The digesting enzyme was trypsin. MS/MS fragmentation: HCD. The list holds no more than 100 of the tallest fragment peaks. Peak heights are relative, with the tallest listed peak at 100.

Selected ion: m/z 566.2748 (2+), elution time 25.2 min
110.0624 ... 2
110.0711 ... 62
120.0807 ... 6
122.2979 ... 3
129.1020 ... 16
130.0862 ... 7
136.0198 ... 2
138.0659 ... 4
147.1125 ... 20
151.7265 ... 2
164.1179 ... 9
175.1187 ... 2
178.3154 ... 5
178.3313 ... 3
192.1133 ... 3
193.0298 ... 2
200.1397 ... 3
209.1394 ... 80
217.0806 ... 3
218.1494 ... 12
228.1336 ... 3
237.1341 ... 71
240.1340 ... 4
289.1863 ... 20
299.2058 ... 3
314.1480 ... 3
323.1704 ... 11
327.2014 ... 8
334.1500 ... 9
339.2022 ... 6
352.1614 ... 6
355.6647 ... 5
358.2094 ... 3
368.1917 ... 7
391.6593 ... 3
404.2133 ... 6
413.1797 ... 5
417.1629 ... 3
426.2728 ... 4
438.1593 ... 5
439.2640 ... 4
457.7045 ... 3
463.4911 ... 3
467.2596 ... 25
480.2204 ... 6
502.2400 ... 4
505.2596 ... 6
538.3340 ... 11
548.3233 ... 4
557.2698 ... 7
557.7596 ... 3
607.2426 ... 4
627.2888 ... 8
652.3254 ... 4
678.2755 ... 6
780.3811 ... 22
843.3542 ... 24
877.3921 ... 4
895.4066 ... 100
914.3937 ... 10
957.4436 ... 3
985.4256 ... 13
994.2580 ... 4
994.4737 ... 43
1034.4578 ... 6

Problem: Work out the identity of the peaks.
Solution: 895.41 y9, 209.14 a2, 237.13 b2, 110.07 imm(H), 994.47 y10, 843.35 b8, 780.38 y8, 147.11 y1, 289.19 y3, 129.10 y1-H2O, 985.43 b10, 218.15 y2, 914.39 b9, 334.15 b3-H2O, 627.29 b6, 130.09 y1-NH3, 557.27 parent-H2O++, 120.08 imm(F), 352.16 b3, 480.22 b5, 505.26 y5, 404.21 y4, 355.66 b7-H2O++, 413.18 b8-H2O++, 652.33 y6, 877.39 y9-H2O, 457.70 b9++, 217.08 int. TD, 200.14 y2-H2O, 557.76 parent-NH3++, 957.44 a10, 314.15 b6++

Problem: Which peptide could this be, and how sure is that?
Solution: HVDGAFTDAAK
Est. probability: 0.99

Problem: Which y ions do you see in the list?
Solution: y1, y2, y3, y4, y5, y6, y8, y9 and y10.

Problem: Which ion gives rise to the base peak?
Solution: m/z 895.4066 is identified as y9, representing the last 9 residues (DGAFTDAAK), charge 1+.

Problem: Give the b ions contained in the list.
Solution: b2, b3, b5, b6, b8, b9 and b10.

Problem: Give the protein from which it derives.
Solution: Phosphoribosylaminoimidazole carboxylase (AAT19DRAFT_12132, A0A2T0AFF2, Rhodotorula toruloides), residues 62 to 72 (other genes whose proteins hold it: 3).